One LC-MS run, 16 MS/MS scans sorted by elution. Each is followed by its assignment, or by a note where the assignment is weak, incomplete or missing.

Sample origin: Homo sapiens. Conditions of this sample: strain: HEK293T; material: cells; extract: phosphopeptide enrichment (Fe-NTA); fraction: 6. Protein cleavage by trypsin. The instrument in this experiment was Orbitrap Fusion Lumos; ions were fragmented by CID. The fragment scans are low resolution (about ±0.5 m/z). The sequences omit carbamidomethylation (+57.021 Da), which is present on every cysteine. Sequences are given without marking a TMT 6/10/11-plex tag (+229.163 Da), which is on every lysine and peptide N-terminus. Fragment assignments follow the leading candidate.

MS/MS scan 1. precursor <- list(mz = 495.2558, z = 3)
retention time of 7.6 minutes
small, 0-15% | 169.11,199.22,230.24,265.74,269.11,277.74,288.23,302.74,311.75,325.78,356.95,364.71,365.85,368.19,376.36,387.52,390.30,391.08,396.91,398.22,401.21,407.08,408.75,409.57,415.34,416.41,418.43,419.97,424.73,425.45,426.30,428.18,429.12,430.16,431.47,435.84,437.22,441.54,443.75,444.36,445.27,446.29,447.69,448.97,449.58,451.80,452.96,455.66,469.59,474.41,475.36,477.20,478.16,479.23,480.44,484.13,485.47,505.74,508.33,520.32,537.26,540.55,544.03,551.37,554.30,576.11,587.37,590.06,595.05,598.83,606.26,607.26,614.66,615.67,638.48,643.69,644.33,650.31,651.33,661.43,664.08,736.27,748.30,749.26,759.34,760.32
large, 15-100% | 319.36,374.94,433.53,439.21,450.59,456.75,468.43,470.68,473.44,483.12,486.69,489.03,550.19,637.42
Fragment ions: b6(2+) (483.12) | b4(2+) (374.94) | b2 (468.43) | y2 (433.53) | b5(2+) (439.21) | a3 or y4 (607.26) | b4 (748.30) | b5-H3PO4(2+) (390.30) | y1 (376.36) | y3 (520.32) | b4-H3PO4(2+) (325.78) | b2 isotope (469.59) | b4 isotope (749.26)
Leading candidate: THS(+79.97)IESSGK
Match probability: 0.70
Not ruled out: T(+79.97)HSIESSGK, 0.25
Localization is not certain.
Source protein: Dual specificity mitogen-activated protein kinase kinase 4 (MAP2K4, P45985); Precursor neutral mass: 1482.746 Da

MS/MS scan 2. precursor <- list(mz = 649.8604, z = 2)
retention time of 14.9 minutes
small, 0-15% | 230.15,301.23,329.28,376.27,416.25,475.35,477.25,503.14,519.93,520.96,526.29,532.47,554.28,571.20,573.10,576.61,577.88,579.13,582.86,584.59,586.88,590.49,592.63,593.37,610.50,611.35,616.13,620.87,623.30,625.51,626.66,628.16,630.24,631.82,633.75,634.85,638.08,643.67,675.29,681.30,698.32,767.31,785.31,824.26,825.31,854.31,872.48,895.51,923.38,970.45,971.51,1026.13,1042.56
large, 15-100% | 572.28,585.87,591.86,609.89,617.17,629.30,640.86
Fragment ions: y4 (629.30) | b4-H3PO4 (572.28) | p-H2O(2+) (640.86) | y1 (376.27) | y4 isotope (630.24) | b7 (923.38) | y4-H2O (611.35) | b1 (329.28) | b2 (416.25) | y7-H3PO4 (872.48) | b4-H3PO4 isotope (573.10) | b7-H3PO4 (825.31) | b5 (767.31)
Leading candidate: VSSS(+79.97)PGVK
Match probability: 0.95
Not ruled out: none
Chemical formula: C48[13C]8H98N11[15N]2O19P; Cleavages seen: 5 of 7; Source protein: ETS-related transcription factor Elf-1 (ELF1, P32519); Precursor neutral mass: 1297.706 Da

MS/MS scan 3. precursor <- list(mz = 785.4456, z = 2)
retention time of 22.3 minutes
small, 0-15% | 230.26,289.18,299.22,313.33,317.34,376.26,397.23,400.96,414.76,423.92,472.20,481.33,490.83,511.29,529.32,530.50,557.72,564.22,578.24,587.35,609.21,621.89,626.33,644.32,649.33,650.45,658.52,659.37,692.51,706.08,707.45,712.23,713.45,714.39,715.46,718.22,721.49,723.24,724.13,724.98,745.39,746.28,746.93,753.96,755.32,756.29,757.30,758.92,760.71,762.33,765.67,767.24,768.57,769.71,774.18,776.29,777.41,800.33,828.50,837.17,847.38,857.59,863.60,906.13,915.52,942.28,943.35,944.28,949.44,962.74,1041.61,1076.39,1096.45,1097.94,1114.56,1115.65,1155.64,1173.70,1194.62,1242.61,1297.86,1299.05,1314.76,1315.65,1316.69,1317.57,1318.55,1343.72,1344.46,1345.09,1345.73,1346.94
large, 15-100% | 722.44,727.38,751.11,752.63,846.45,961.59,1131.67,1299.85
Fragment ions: y3 (846.45) | y4 (961.59) | b4-H3PO4 (626.33) | y6 (1173.70) | b3 (609.21) | y6(2+) (587.35) | y3-H2O (828.50) | b4 (724.13) | b3-H3PO4 (511.29) | y6-H2O (1155.64) | y4(2+) (481.33) | b1 (397.23) | y1 (376.26) | b4 isotope (724.98) | b6-H3PO4 (1096.45) | y3 isotope (847.38) | y4 isotope (962.74)
Leading candidate: S(+79.97)PDDLKK
Match probability: 0.99
Not ruled out: none
Chemical formula: C58[13C]12H120N12[15N]3O22P; Cleavages seen: 4 of 6; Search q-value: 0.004; Source protein: M-phase phosphoprotein 8 (MPHOSPH8, Q99549); Precursor neutral mass: 1568.877 Da

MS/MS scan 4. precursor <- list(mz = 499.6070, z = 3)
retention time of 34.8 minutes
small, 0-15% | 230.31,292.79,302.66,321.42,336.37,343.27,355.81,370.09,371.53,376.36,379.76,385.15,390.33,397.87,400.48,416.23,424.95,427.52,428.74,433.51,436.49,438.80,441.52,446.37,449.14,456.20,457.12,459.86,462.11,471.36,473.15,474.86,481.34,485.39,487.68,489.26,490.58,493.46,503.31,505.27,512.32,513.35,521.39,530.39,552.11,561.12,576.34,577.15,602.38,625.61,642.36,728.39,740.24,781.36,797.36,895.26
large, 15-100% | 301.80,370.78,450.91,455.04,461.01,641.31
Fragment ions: b4 (641.31) | y3(2+) (301.80) | y5(2+) (428.74) | b6-H3PO4 (797.36) | y4-H3PO4(2+) (336.37) | y3 (602.38) | a3 (485.39) | y5-H3PO4(2+) (379.76) | y2 (505.27) | b4 isotope (642.36) | b6 (895.26) | b3 (513.35)
Leading candidate: ILGQSS(+79.97)PEK
Match probability: 0.98
Not ruled out: none
Chemical formula: C57[13C]8H112N13[15N]2O22P; Cleavages seen: 4 of 8; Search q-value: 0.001; Source protein: AT-rich interactive domain-containing protein 4A (ARID4A, P29374); Precursor neutral mass: 1495.799 Da

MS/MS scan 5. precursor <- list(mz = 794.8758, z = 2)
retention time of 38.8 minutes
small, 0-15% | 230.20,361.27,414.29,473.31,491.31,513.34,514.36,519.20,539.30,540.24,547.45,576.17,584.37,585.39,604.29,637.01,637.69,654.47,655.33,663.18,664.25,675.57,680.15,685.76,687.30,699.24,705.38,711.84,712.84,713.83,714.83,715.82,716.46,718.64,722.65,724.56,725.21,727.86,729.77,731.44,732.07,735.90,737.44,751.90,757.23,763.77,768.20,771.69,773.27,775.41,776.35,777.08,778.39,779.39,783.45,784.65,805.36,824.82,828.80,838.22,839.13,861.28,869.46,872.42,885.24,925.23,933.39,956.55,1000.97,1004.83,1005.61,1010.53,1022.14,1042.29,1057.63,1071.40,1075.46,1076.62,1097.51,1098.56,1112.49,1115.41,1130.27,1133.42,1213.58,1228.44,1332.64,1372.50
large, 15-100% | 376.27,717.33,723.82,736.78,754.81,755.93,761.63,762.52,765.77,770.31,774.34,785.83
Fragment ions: p-H2O(2+) (785.83) | y4 (717.33) | b5-H3PO4 (774.34) | y1 (376.27) | b8 (1213.58) | b5-H3PO4 isotope (775.41) | b8-H3PO4 (1115.41) | b4 (705.38) | b1 (361.27) | b3 (604.29) | y2 (491.31) | b4-H2O (687.30) | b5 (872.42)
Leading candidate: MWGTS(+79.97)PEDK
Match probability: 0.98
Not ruled out: none
Chemical formula: C61[13C]8H108N13[15N]2O23PS; Cleavages seen: 6 of 8; Source protein: mRNA (2'-O-methyladenosine-N(6)-)-methyltransferase (PCIF1, Q9H4Z3); Precursor neutral mass: 1587.737 Da

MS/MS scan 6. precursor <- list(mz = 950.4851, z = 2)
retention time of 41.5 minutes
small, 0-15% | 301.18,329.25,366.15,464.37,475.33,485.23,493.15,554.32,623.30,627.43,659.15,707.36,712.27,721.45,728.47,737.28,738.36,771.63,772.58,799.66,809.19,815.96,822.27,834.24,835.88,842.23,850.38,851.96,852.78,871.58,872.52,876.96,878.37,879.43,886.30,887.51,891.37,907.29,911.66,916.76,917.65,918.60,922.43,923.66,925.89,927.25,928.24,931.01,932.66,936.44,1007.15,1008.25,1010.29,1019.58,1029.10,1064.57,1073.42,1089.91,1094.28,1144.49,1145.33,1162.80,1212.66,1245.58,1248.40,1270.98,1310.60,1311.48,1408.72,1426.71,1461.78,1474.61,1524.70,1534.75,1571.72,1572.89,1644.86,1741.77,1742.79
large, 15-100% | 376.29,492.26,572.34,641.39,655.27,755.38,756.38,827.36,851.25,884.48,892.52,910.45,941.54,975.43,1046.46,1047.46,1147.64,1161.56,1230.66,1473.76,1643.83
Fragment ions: b9-H3PO4 (1230.66) | y3 (572.34) | p-H2O(2+) (941.54) | y1 (376.29) | y5-H3PO4 (755.38) | b7 (1047.46) | y11-H3PO4 (1473.76) | y7-H3PO4 (975.43) | b5 (827.36) | b8 (1161.56) | b6 (884.48) | b3 (655.27) | b2 (492.26) | y4-H3PO4 (641.39) | b4 (756.38) | y9-H3PO4 (1147.64) | y8-H3PO4 (1046.46) | b1 (329.25) | y10-H3PO4 or b9-H2O (1310.60) | b11 (1524.70) | b11-H3PO4 (1426.71) | y8 (1144.49) | y7 (1073.42) | y8 isotope (1145.33) | y11 (1571.72) | b4-H2O (738.36) | a1 (301.18) | y11 isotope (1572.89) | y9 (1245.58) | a3 (627.43) | a4 (728.47) | y3-H2O (554.32) | b2 isotope (493.15) | y4-H2O (721.45) | a2 (464.37) | y9(2+) (623.30) | y2 (475.33) | y11-H3PO4 isotope (1474.61)
Leading candidate: VYYTAGYNS(+79.97)PVK
Match probability: 0.99
Not ruled out: none
Chemical formula: C80[13C]8H133N16[15N]2O26P; Cleavages seen: 11 of 11; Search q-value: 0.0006; Source protein: Heme-binding protein 2 (HEBP2, Q9Y5Z4); Precursor neutral mass: 1898.956 Da

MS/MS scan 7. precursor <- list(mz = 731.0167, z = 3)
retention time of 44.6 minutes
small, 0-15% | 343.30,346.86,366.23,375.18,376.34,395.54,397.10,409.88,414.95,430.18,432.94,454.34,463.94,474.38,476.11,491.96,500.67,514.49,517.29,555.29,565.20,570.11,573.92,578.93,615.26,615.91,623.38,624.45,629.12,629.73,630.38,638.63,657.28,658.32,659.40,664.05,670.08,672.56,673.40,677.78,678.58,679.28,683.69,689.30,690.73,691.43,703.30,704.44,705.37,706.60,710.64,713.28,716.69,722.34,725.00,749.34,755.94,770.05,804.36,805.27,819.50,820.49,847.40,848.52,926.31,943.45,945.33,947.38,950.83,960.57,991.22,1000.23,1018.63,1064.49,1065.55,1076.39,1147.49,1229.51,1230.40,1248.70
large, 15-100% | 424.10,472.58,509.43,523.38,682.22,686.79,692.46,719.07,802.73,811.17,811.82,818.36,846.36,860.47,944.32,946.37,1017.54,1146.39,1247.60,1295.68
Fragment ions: y8(2+) (472.58) | b13-H3PO4(2+) (811.82) | b5 (818.36) | y8 (944.32) | b11-H2O(2+) or y6-H3PO4 (692.46) | b7(2+) (509.43) | y8-H3PO4 (846.36) | b9 (1247.60) | y7(2+) or y8-H3PO4(2+) (424.10) | b13(2+) (860.47) | b6 (946.37) | b8 (1146.39) | y9(2+) (523.38) | b7 (1017.54) | y9-H3PO4(2+) (474.38) | b9(2+) (624.45) | b4 (703.30) | b8 isotope (1147.49) | b9 isotope (1248.70) | y8 isotope (945.33) | y3 (375.18) | y6-H3PO4(2+) (346.86) | b8(2+) (573.92) | b6 isotope (947.38) | b12(2+) (770.05) | b3 (517.29) | y5-H3PO4 (555.29) | b5 isotope (819.50) | b2 (430.18) | y7-H3PO4 (749.34) | y3 isotope (376.34) | b7 isotope (1018.63) | y10-H3PO4 (1076.39) | y11(2+) (623.38)
Leading candidate: LSSWDQAETPGHT(+79.97)PSLR
Match probability: 0.80
Not ruled out: LSSWDQAETPGHTPS(+79.97)LR, 0.20
Localization is not certain.
Source protein: Splicing factor 3B subunit 1 (SF3B1, O75533); Precursor neutral mass: 2190.028 Da

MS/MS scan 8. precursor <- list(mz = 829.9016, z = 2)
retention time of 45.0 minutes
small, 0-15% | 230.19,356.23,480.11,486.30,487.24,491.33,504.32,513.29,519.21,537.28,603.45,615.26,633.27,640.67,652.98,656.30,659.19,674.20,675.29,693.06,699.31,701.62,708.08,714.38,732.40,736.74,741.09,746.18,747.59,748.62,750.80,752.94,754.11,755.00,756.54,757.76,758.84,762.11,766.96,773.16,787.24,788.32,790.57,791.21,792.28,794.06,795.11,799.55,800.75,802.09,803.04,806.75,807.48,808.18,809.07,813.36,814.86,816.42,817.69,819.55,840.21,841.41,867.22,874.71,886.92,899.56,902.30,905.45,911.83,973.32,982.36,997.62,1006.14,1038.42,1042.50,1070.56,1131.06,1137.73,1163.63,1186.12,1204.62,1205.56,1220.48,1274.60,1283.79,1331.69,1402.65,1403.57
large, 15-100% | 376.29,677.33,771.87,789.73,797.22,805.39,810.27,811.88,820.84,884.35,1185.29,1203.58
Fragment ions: y3 (677.33) | y1 (376.29) | b6-H3PO4 (884.35) | p-H2O(2+) (820.84) | b8-H3PO4 (1185.29) | b6 (982.36) | y7 (1205.56) | y6 (1042.50) | y2 (491.33) | b8-H3PO4 isotope (1186.12) | b2-H3PO4 (356.23) | b4-H3PO4 (656.30) | y5 (905.45) | b7-H3PO4 (1070.56) | b3-H3PO4 (519.21) | y8-H3PO4 (1274.60)
Leading candidate: GS(+79.97)YHLDWDK
Match probability: 0.99
Not ruled out: none
Chemical formula: C67[13C]8H110N15[15N]2O23P; Cleavages seen: 6 of 8; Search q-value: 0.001; Source protein: Transforming acidic coiled-coil-containing protein 3 (TACC3, Q9Y6A5); Precursor neutral mass: 1657.789 Da

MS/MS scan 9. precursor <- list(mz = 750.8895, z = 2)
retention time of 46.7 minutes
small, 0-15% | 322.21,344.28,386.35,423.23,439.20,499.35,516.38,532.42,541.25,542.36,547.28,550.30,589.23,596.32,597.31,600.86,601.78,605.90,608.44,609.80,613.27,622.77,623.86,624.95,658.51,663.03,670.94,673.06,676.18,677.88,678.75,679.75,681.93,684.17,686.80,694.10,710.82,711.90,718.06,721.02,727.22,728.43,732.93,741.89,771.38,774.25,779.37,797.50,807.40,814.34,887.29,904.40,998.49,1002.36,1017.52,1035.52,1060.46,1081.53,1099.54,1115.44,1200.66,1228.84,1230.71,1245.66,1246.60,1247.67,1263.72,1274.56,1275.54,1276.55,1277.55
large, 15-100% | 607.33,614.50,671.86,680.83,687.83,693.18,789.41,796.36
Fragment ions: b3 (614.50) | y7-H3PO4 (789.41) | b5-H2O (796.36) | p-H2O(2+) (741.89) | b4 (727.22) | y7 (887.29) | y9-H3PO4 (1017.52) | b9-H3PO4 (1228.84) | b1 (386.35) | y6-H3PO4 (676.18) | b3-NH3 (597.31) | y5(2+) (344.28) | y5-H3PO4 (589.23) | y8-H3PO4 (904.40) | b5 (814.34) | b8-H3PO4 (1081.53) | y6 (774.25) | b2 (499.35) | b8-H3PO4(2+) (541.25)
Leading candidate: RIDISPS(+79.97)TFR
Match probability: 0.40
Not ruled out: RIDIS(+79.97)PSTFR, 0.35; RIDISPST(+79.97)FR, 0.25
Localization is not certain.
Source protein: Thyroid hormone receptor-associated protein 3 (THRAP3, Q9Y2W1); Precursor neutral mass: 1499.764 Da

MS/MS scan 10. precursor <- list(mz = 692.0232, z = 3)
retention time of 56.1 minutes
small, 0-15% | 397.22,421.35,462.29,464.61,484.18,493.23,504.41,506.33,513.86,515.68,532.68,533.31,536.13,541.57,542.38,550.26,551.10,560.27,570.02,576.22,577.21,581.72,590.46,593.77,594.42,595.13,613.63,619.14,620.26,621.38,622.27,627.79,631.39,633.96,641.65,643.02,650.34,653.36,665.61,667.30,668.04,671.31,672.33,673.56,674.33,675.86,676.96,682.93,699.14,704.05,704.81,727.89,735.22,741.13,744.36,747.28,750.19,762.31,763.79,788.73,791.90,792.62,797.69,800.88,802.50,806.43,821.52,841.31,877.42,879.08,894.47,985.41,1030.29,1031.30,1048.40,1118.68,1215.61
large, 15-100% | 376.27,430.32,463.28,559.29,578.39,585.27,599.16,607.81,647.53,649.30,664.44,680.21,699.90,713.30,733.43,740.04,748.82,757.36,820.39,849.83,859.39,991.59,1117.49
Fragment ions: y3 (578.39) | b12(2+) (748.82) | b12-H3PO4(2+) (699.90) | y4 (649.30) | y2 (463.28) | y6(2+) (430.32) | y9(2+) or b9-H2O(2+) (599.16) | b11-H3PO4(2+) (664.44) | b4 (733.43) | b10-H3PO4(2+) (607.81) | b11(2+) (713.30) | b12-H2O(2+) (740.04) | b14(2+) (849.83) | b5 (820.39) | y1 (376.27) | b13-H3PO4(2+) (757.36) | b9-H3PO4 (1117.49) | b7 (991.59) | y6 or b6-H2O (859.39) | b9-H3PO4(2+) (559.29) | y10(2+) (627.79) | y5 (762.31) | y9-H3PO4(2+) (550.26) | y8-H3PO4(2+) (493.23) | y4 isotope (650.34) | b6 (877.42) | b3 (620.26) | y11(2+) (671.31) | y4-H2O (631.39) | b9 (1215.61) | y7(2+) (513.86) | y8(2+) (542.38) | b5 isotope (821.52) | b9-H3PO4 isotope (1118.68) | b8 (1048.40) | b2 (506.33) | b3 isotope (621.38)
Leading candidate: IYNISGNGS(+79.97)PLADSK
Match probability: 0.99
Not ruled out: none
Chemical formula: C82[13C]8H147N20[15N]2O31P; Cleavages seen: 13 of 14; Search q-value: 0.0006; Source protein: Borealin (CDCA8, Q53HL2); Precursor neutral mass: 2073.048 Da

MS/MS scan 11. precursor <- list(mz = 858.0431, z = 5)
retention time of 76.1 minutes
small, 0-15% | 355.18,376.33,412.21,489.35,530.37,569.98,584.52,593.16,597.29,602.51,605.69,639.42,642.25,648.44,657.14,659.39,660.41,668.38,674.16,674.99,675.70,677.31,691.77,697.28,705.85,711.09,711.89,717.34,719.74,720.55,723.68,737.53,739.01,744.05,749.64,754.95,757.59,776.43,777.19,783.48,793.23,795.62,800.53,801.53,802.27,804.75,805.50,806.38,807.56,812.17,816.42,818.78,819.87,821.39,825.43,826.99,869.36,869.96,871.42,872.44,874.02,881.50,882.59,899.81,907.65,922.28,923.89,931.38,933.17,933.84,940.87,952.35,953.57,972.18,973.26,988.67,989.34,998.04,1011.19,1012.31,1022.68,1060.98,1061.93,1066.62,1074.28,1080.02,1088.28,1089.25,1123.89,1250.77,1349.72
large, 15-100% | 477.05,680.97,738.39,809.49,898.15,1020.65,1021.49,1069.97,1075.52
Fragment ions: b17(2+) (1075.52) | y18(2+) (1069.97) | b14(2+) (898.15) | y17(2+) or y8-H3PO4 (1021.49) | y18-H3PO4(2+) (1020.65) | y7(2+) (477.05) | b7(2+) (605.69) | y4 (659.39) | b16(2+) (1011.19) | b13(2+) (869.36) | b6(2+) (569.98) | y2 (489.35) | y1 (376.33) | y4 isotope (660.41) | y3 (602.51)
Leading candidate: EDKPPLAPSGGTEGPEQPPPPCPSQTGS(+79.97)PPVGLIK
Match probability: 0.75
Not ruled out: EDKPPLAPSGGTEGPEQPPPPCPSQT(+79.97)GSPPVGLIK, 0.10; EDKPPLAPSGGTEGPEQPPPPCPS(+79.97)QTGSPPVGLIK, 0.10
Localization is not certain.
Source protein: Ataxin-2-like protein (ATXN2L, Q8WWM7); Precursor neutral mass: 4285.179 Da

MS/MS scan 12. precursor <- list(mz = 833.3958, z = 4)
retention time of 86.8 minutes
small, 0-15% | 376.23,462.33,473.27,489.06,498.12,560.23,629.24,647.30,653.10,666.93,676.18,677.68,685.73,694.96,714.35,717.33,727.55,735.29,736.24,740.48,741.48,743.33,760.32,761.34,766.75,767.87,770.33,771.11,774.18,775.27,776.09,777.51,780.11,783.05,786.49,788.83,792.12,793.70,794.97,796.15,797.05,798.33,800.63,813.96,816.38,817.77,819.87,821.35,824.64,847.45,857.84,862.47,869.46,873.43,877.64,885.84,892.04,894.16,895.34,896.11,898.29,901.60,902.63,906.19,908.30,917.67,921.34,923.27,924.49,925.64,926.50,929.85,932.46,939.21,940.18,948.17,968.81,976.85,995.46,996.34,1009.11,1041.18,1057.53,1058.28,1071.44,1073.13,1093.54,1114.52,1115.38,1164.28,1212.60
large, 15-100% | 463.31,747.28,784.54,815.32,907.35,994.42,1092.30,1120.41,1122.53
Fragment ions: y20(3+) (747.28) | y20(2+) (1120.41) | b8-H3PO4 (994.42) | b8 (1092.30) | y8 (907.35) | y6 (647.30) | y24(3+) (901.60) | y19(2+) (1071.44) | y7 (760.32) | b18(2+) (1114.52) | b8-H3PO4 isotope (995.46) | b4 (629.24) | y5 (560.23) | y17(2+) (932.46) | y4 (473.27) | y8 isotope (908.30) | y7 isotope (761.34)
Leading candidate: DLGNPNT(+79.97)APPT(+79.97)PELHGINPVFLSSNPSR
Match probability: 0.99
Not ruled out: none
Chemical formula: C137[13C]4H223N38[15N]O50P2; Cleavages seen: 10 of 27; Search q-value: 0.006; Source protein: Polyhomeotic-like protein 1 (PHC1, P78364); Precursor neutral mass: 3329.554 Da

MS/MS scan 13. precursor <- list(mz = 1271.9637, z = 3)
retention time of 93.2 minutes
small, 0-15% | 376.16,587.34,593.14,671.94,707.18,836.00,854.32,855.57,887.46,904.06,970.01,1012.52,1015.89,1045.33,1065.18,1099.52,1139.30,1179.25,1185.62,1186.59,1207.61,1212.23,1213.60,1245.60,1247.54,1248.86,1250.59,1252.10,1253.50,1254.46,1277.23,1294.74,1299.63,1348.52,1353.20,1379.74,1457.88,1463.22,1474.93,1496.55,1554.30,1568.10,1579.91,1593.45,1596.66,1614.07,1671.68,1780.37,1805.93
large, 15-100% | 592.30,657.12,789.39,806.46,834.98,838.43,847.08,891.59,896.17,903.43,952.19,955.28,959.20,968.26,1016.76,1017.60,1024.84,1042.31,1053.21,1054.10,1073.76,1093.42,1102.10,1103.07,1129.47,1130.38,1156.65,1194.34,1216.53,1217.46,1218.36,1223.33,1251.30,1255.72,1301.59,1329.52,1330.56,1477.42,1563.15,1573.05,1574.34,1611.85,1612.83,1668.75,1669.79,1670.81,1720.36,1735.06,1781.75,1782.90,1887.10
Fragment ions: y14 isotope (1669.79) | y14 (1668.75) | b13-H3PO4(2+) (968.26) | b14-H3PO4(2+) (1024.84) | b14(2+) (1073.76) | b11-H3PO4(2+) (847.08) | y14(2+) (834.98) | b15-H3PO4(2+) (1053.21) | y13 or b25(2+) (1611.85) | y9 (1216.53) | b10-H3PO4(2+) (789.39) | b18-H3PO4(2+) (1194.34) | b15(2+) (1102.10) | b11(2+) (896.17) | y3 (592.30) | y10 (1329.52) | y15 (1781.75) | b10(2+) (838.43) | y9 isotope (1217.46) | y8 (1129.47) | y6 (955.28) | y13(2+) (806.46) | y10 isotope (1330.56) | y15(2+) (891.59) | y15 isotope (1782.90) | y7 (1042.31) | b12-H3PO4(2+) (903.43) | y3 isotope (593.14) | b12-H3PO4 (1805.93) | y5 (854.32) | y4 (707.18) | b1 (587.34) | b19(2+) (1299.63) | y17(2+) or b5-H2O (1012.52) | b19-H3PO4(2+) (1250.59) | y1 (376.16) | b24(2+) (1554.30) | b6-H2O (1099.52) | b17(2+) (1179.25)
Leading candidate: KISENSYS(+79.97)LDDLEIGPGQLSSSTFDSEK
Match probability: 0.40
Not ruled out: KISENS(+79.97)YSLDDLEIGPGQLSSSTFDSEK, 0.30; KIS(+79.97)ENSYSLDDLEIGPGQLSSSTFDSEK, 0.25
Localization is not certain.
Source protein: LIM domain and actin-binding protein 1 (LIMA1, Q9UHB6); Precursor neutral mass: 3812.869 Da

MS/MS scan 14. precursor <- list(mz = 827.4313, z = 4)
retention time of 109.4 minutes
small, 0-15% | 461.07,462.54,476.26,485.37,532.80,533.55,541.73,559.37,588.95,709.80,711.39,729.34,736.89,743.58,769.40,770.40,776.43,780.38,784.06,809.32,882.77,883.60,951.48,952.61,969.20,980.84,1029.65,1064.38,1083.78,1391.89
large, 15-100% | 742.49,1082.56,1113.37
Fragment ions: y6 (742.49) | y19(2+) (1113.37) | b8 (1082.56) | y18(2+) or y19-H3PO4(2+) (1064.38) | y15(2+) or b6 (882.77) | y21(3+) (809.32) | y6 isotope (743.58) | b7-H2O (951.48) | b5 (769.40) | y20(3+) (780.38) | b7-H2O isotope (952.61) | b5 isotope (770.40)
Leading candidate: ELSPLISLPS(+79.97)PVPPLS(+79.97)PIHSNQQTLPR
Match probability: 0.50
Not ruled out: ELSPLISLPS(+79.97)PVPPLSPIHSNQQT(+79.97)LPR, 0.15; ELSPLISLPS(+79.97)PVPPLSPIHS(+79.97)NQQTLPR, 0.15
Localization is not certain.
Source protein: AF4/FMR2 family member 1 (AFF1, P51825); Precursor neutral mass: 3305.696 Da

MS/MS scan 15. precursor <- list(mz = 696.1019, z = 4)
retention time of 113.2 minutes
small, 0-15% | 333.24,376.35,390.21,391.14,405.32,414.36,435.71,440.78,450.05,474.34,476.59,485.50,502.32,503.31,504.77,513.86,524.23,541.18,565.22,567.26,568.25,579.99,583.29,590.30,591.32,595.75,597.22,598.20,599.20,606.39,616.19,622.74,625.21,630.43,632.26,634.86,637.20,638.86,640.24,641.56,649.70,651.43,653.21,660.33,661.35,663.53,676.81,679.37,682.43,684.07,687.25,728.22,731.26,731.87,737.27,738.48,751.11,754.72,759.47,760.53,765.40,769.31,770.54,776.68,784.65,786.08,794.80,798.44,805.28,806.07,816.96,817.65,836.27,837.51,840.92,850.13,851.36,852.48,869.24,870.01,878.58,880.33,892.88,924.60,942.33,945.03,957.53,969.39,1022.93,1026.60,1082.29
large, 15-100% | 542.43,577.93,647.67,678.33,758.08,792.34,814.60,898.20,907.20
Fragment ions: y18(2+) (907.20) | y15(2+) (814.60) | b10(2+) (577.93) | b9(2+) (542.43) | b12-H3PO4(2+) (647.67) | b6 or y18-H2O(2+) (898.20) | y4 (390.21) | y17(2+) (878.58) | b8(2+) (513.86) | y7 (737.27) | y14(2+) or b14-H2O(2+) (786.08) | y6 (590.30) | b4 (640.24) | b5 (769.31) | b7 (969.39) | y4 isotope (391.14) | y6 isotope (591.32)
Leading candidate: LAPEEEAGGAGT(+79.97)PVITEIFSLGGTR
Match probability: 0.90
Not ruled out: LAPEEEAGGAGTPVIT(+79.97)EIFSLGGTR, 0.10
Localization is not certain.
Chemical formula: C116[13C]4H195N29[15N]O43P; Cleavages seen: 9 of 24; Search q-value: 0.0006; Source protein: Methyl-CpG-binding domain protein 1 (MBD1, Q9UIS9); Precursor neutral mass: 2780.378 Da

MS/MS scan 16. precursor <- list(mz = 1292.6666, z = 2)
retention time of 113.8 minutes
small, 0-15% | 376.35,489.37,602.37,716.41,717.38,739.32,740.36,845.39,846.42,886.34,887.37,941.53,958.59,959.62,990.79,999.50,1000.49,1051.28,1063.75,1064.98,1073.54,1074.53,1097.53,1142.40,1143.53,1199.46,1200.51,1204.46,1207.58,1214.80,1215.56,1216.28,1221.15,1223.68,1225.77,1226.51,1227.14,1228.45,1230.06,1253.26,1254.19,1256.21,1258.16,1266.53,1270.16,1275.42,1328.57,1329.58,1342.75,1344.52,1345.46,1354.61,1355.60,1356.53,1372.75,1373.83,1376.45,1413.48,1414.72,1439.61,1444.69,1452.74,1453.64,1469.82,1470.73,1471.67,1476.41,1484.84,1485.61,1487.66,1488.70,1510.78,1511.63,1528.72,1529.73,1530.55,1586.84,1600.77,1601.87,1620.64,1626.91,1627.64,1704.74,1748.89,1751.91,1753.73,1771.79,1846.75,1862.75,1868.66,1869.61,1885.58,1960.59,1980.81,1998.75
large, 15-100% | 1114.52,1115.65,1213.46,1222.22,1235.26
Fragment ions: b8 (1114.52) | y6 (958.59) | b7 (999.50) | b9-NH3 (1226.51) | y6 isotope (959.62) | y10-NH3 (1453.64) | y10-H3PO4 (1372.75) | y4 (716.41) | b7 isotope (1000.49) | b5 (739.32) | y10-H2O (1452.74) | y8-NH3 (1223.68) | y7 (1073.54) | b12-H3PO4 (1528.72) | b6 (886.34) | y2 (489.37) | y5 (845.39) | y1 (376.35) | y3 (602.37) | a9 (1215.56) | b10 (1344.52) | b10 isotope (1345.46) | y7 isotope (1074.53) | b5 isotope (740.36) | y11-H3PO4 (1487.66) | y12-H3PO4 (1600.77)
Leading candidate: LGPQNFIDETS(+79.97)DIENLLK
Match probability: 0.90
Not ruled out: LGPQNFIDET(+79.97)SDIENLLK, 0.10
Localization is not certain.
Chemical formula: C106[13C]8H185N24[15N]2O39P; Cleavages seen: 12 of 17; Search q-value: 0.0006; Source protein: Ribosome biogenesis protein BMS1 homolog (BMS1, Q14692); Precursor neutral mass: 2583.319 Da